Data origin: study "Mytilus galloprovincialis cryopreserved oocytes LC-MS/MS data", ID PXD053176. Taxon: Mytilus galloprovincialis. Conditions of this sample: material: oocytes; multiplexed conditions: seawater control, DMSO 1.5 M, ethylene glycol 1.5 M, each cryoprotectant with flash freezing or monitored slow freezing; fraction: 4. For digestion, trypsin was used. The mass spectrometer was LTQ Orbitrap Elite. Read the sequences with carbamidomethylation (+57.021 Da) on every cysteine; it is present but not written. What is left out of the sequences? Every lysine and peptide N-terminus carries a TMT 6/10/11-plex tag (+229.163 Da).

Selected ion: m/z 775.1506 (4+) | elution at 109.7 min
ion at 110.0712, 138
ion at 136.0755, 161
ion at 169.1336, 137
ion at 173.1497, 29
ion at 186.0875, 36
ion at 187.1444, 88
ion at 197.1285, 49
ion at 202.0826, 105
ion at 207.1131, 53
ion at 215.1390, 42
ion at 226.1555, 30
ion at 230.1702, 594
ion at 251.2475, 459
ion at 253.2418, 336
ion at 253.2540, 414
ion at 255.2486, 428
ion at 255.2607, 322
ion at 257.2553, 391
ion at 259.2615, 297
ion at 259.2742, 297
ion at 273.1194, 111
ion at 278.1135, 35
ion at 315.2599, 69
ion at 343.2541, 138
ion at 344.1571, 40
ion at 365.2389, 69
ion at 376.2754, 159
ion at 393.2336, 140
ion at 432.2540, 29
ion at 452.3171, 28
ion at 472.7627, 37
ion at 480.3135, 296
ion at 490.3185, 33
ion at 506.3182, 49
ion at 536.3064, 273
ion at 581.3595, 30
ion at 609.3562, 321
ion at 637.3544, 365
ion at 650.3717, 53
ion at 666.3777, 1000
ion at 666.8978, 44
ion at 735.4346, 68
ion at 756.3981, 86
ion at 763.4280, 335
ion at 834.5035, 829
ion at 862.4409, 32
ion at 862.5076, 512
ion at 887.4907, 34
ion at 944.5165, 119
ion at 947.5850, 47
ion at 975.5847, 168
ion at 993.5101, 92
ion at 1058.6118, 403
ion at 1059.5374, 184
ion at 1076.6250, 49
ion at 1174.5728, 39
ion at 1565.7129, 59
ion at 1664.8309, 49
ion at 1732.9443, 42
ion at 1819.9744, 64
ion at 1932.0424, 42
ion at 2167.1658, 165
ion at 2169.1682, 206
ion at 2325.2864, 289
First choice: IHEGPVLTISNAAYNNN[Deamidated]DGLHTCK
Probability correct: 0.90
Other candidates: nothing close
Modified residues: deamidation on N17 | Molecular formula: C128[13C]8H215N35[15N]2O43S | Monoisotopic mass: 3096.5704 Da | Precursor mass error: +0.9 ppm | Share of listed intensity explained: 50% | Cleavages seen: 15 of 23 | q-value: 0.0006 | Organism: Mytilus galloprovincialis
Peaks accounted for: y1 (376.28), y2 (536.31), y3 (637.35), y5 (887.49), y6 (944.52), y6^2 (472.76), y7 (1059.54), y8 (1174.57), y11 (1565.71), b1 (343.25), b2 (480.31), b3 (609.36), b4 (666.38), b5 (763.43), b7 (975.58), b8 (1076.63), y4-H2O (756.40), b8-H2O (1058.61), a1 (315.26), a2 (452.32), a3 (581.36), a5 (735.43), a7 (947.59), int. PV-CO (169.13), int. NA (186.09), int. LT-CO (187.14), int. PV (197.13), int. SN (202.08), int. LT (215.14), int. SNA (273.12), int. YN (278.11), int. SNAA (344.16), immonium H (110.07), immonium Y (136.08), whole tag (230.17)